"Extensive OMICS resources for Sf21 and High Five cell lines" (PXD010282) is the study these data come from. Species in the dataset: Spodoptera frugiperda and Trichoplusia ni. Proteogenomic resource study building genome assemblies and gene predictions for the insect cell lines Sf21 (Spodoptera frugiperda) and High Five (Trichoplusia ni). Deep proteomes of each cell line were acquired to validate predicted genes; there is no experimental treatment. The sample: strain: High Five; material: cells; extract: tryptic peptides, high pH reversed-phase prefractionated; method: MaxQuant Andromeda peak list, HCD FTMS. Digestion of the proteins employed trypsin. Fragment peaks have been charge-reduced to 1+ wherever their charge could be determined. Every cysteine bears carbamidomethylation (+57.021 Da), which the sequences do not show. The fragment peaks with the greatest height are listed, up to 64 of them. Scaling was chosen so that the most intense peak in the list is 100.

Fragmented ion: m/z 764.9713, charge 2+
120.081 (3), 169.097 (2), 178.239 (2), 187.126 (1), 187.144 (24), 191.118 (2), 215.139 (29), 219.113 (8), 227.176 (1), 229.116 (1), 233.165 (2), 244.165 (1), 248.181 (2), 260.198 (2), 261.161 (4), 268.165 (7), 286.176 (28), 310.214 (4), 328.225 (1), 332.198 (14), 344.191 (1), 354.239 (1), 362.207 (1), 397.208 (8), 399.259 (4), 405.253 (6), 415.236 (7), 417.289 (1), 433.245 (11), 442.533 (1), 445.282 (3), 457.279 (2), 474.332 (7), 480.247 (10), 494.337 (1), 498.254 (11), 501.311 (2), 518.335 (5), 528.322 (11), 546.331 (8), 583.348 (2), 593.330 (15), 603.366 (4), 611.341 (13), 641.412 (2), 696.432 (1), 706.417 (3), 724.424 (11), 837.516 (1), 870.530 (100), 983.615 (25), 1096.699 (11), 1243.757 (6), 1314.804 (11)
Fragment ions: 870.530 y(8), 215.139 b(2), 286.176 b(3), 983.615 y(9), 187.144 a(2), 332.198 internal LAF, 611.341 internal PAVETI, 433.245 b(4), 1096.699 y(10), 1314.804 y(12), 528.322 b(5)-H2O, 498.254 internal PAVET, 219.113 internal AF, 397.208 internal PAVE, 546.331 b(5), 415.236 b(4)-H2O, 268.165 b(3)-H2O, 474.332 y(4), 1243.757 y(11), 405.253 a(4), 518.335 a(5), 310.214 internal TII-H2O, 261.161 internal FL, 603.366 y(5), 120.081 imm. F, 445.282 internal LAFL, 260.198 y(2), 191.118 internal AF-CO, 233.165 internal FL-CO, 169.097 internal PA, 328.225 internal TII, 229.116 internal VE, 227.176 internal LI
Proposed peptides: {"TLAFLIPAVETIIK": "firm, 99%"}
Formula: C74H125N15O19; Calculated monoisotopic mass: 1527.9276 Da; Precursor error: +0.3 ppm; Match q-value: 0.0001